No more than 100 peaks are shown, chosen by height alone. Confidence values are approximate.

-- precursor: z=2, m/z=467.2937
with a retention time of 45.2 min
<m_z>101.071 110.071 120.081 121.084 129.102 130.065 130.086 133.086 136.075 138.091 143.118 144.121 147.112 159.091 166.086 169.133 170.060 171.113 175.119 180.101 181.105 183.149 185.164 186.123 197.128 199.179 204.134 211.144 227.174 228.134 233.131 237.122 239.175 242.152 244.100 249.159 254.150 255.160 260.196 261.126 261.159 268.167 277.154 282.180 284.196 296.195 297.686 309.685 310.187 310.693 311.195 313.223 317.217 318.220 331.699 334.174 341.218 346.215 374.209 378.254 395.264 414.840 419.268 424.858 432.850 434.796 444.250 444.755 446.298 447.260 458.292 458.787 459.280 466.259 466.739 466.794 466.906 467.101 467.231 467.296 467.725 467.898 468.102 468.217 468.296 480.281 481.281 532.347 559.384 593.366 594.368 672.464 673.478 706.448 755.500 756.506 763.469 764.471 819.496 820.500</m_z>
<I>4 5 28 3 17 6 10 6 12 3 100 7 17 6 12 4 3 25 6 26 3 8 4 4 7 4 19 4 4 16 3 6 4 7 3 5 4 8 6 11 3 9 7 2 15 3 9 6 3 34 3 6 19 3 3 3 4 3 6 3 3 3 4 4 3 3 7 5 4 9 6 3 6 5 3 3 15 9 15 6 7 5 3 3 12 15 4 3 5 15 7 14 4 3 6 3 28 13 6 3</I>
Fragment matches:
- 129.102: y1-H2O
- 130.086: y1-NH3
- 136.075: immonium Y
- 143.118: a2
- 144.121: a2 isotope
- 147.112: y1
- 171.113: b2
- 186.123: y2-H2O
- 204.134: y2
- 228.134: b3
- 284.196: internal LGL
- 313.223: a4
- 317.217: y3
- 318.220: y3 isotope
- 334.174: internal YLG
- 341.218: b4
- 447.260: internal GLLY
- 480.281: y4
- 481.281: y4 isotope
- 593.366: y5
- 594.368: y5 isotope
- 706.448: y6
- 763.469: y7
- 764.471: y7 isotope
Likeliest peptide: GLGLLYLGK (very high, 99%)
Modifications: none
Molecular formula: C45H76N10O11
Theoretical neutral mass: 932.5695 Da
Precursor error: +3.6 ppm
Matched intensity: 44%
Bond coverage: 7 of 8
Specificity: one end was not made by the enzyme

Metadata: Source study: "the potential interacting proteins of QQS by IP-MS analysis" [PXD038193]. Sample organism: Arabidopsis thaliana. Experimental condition: material: anthers; time: flower stage 12-15; genotype: QQS overexpression (35S:QQS-GFP); extract: anti-GFP immunoprecipitation. Cleaved with trypsin. The peptide ions were fragmented by HCD; the mass spectrometer was LTQ.